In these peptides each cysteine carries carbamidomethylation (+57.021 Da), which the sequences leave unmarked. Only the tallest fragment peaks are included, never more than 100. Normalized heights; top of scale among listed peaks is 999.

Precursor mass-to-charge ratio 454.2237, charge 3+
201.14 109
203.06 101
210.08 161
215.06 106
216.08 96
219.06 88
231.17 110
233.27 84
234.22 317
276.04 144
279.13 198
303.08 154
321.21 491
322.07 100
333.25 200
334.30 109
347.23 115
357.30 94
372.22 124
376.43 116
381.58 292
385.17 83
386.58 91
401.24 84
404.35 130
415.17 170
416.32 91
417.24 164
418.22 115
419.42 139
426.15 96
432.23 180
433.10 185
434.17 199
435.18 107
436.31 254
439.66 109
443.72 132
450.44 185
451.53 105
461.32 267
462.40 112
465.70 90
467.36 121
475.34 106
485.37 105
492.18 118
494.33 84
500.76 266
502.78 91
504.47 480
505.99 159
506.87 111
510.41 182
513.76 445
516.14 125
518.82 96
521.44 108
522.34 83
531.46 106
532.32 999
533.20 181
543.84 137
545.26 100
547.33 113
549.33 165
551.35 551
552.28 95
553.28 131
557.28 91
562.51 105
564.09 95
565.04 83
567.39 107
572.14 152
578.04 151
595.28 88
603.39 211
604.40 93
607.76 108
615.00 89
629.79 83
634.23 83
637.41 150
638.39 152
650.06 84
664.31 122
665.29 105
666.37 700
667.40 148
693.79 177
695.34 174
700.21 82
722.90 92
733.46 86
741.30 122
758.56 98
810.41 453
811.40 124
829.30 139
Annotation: y2 +SK 234.22; y3 +S 321.21; y5 +VM 551.35; y6 +D 666.37; b3 +KAF 347.23; b4 +G 404.35; b5 +G 461.32; b6 +A 532.32; b7 +Y 695.34; b8 +D 810.41; b5 iso1 462.40; b6 iso1 533.20; y5 iso1 552.28; y6 iso1 667.40; b8 iso1 811.40
Best candidate: KAFGGAYDVMSSK
Confidence: 99%
Next best: nothing close
Theoretical neutral mass: 1359.6493 Da
Explained intensity: 30%
Backbone bonds with an ion: 8 of 12
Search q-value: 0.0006
From protein: Propionyl-CoA carboxylase beta chain, mitochondrial (pccb-1, Q20676)
Protein positions: 429-441
Species: Caenorhabditis elegans
Observed mass: 1359.649 Da

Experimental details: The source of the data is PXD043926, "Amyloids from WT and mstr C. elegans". Organism of origin: Caenorhabditis elegans. Young adult worms homogenized in NP-40 lysis buffer, Benzonase-treated; insoluble pellet washed, amyloids recovered in water washes and salted out with 200 mM NaCl; trypsin and chymotrypsin digestion; Orbitrap Fusion Lumos LC-MS/MS. Experimental condition: strain: N2; genotype: wild type; material: whole worms; time: young adult; extract: amyloid enrichment (water-recovered, NaCl-precipitated insoluble fraction). enzyme=trypsin. Peptides were fragmented with HCD and the spectra were recorded on Orbitrap Fusion Lumos. Fragments were measured at unit resolution, so match them within 0.5 m/z.